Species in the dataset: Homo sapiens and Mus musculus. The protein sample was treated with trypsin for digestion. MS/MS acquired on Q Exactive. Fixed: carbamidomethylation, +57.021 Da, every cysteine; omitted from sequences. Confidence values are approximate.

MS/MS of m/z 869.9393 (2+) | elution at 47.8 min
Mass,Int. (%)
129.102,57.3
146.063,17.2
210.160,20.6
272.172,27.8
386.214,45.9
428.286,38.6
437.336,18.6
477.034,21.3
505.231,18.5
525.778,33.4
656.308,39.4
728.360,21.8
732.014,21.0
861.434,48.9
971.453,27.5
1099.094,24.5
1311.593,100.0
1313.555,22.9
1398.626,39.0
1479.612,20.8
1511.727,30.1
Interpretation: KVLSPQDQDVQDNPR
Probability: 99%
PTMs: none
Chemical formula: C72H119N23O27
Share of listed intensity explained: 50%
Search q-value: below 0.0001
Species: Homo sapiens
Order not fixed by the main ion series: K1-L3, P5-D7, Q8-D12, P14-R15
Matched peaks: y2 +PR 272.172, y3 +N 386.214, y8 971.453, y11 +PQD 1311.593, y12 +S 1398.626, b4 428.286, b2-H2O 210.160, parent-NH3²⁺ 861.434